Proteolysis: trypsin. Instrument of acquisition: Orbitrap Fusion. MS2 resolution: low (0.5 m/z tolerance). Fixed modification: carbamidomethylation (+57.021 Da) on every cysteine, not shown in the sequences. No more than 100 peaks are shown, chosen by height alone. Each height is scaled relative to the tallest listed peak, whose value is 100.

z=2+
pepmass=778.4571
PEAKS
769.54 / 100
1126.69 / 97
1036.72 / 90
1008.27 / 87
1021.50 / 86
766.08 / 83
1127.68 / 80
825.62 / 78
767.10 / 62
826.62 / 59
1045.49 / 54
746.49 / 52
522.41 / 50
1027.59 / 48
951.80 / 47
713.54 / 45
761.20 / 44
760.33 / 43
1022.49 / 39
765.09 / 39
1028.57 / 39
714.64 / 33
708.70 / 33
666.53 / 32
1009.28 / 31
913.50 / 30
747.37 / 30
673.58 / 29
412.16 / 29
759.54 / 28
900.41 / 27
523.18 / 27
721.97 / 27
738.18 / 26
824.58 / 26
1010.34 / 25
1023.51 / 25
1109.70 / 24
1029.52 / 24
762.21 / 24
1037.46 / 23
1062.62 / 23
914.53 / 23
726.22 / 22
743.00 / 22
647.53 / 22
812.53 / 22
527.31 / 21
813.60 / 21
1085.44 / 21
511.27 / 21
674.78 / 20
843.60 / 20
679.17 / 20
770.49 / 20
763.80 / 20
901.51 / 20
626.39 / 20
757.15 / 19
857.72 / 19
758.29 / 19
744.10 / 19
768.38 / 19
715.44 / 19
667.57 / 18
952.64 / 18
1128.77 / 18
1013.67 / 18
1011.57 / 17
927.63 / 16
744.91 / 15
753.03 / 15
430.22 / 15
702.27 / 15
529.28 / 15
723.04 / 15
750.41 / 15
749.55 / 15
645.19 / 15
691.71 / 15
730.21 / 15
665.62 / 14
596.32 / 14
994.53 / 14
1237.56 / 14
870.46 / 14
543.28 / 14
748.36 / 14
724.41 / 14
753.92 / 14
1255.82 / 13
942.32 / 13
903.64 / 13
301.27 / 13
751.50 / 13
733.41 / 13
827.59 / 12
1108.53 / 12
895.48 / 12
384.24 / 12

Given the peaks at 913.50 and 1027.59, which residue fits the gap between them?
Between the peaks lies a gap of 114.09, matching asparagine (N), for which the residue mass is 114.04.

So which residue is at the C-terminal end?
K = lysine.

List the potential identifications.
GVSSVVNTVSVIIGPK, probability 99%

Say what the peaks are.
y(3) at 301.27 | b(5)-H2O at 412.16 | b(5) at 430.22 | b(6)-H2O at 511.27 | y(5) at 527.31 | b(6) at 529.28 | y(6) or b(7)-NH3 at 626.39 | y(7) at 713.54 | p-H2O^2 at 769.54 | y(8) at 812.53 | b(9) at 843.60 | y(9) at 913.50 | y(10) at 1027.59 | y(10) isotope at 1028.57 | y(11) at 1126.69 | y(11) isotope at 1127.68 | b(13) at 1255.82

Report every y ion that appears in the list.
y3, y5, y7, y8, y9, y10 and y11.

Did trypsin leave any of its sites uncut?
No.

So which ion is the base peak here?
The peak at m/z 769.54 belongs to p-H2O^2, i.e. the whole peptide after loss of water.